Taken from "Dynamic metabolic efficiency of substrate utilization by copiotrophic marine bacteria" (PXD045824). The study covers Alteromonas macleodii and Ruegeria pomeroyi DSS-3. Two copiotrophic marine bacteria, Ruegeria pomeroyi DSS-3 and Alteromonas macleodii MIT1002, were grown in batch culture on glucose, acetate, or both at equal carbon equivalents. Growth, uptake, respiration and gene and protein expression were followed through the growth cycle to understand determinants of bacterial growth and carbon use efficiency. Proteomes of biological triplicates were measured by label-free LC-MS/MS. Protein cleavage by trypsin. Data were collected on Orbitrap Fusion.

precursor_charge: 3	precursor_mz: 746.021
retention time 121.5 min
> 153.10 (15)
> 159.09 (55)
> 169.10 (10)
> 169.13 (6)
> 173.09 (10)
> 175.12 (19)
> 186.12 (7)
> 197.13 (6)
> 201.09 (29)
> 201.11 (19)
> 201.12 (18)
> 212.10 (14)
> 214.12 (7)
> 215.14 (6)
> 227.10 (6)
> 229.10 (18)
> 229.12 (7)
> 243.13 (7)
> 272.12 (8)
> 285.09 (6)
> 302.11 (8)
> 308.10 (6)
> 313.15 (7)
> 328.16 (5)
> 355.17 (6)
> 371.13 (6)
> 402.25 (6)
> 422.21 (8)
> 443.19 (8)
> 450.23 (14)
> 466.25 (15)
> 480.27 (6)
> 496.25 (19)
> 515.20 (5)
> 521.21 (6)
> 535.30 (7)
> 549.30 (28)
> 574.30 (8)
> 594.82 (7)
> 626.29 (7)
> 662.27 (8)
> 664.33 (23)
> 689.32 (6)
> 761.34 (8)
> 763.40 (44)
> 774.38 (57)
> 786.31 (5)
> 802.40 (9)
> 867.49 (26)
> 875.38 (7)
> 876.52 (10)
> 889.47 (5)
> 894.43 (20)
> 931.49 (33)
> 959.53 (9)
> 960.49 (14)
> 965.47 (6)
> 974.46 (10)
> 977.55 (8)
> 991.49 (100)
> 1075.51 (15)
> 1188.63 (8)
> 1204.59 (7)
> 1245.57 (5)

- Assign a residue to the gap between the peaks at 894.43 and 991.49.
  That is a gap of 97.06, so it matches proline (P) (residue mass 97.05).

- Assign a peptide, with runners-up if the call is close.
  {"AEAPAWC[+57.0215]FVNVPMVDVSSTR": "firm, 99%"}

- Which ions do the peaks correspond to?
  159.09 = imm(W) | 169.10 = int AP | 169.13 = int VP-CO | 173.09 = a2 | 175.12 = y1 | 186.12 = int VN-CO | 197.13 = int VP | 201.09 = b2 | 201.11 = int PM-CO | 214.12 = int VN | 229.10 = int PM | 272.12 = b3 | 308.10 = int C[+57.0215]F | 355.17 = int PAW | 443.19 = int PMVD | 450.23 = y4 | 496.25 = y9++ | 521.21 = int C[+57.0215]FVN | 549.30 = y5 | 626.29 = b6 | 662.27 = int PAWC[+57.0215]F | 664.33 = y6 | 761.34 = int PAWC[+57.0215]FV | 763.40 = y7 | 894.43 = y8 | 974.46 = y9-NH3 | 991.49 = y9 | 1204.59 = y11 | 1245.57 = b11
Probable co-eluting peptide: NGIHILDLTQTVPM[+15.9949]LDQALK [z=3] - 422.21 = b4 | 535.30 = b5 | 931.49 = y8 | 977.55 = b9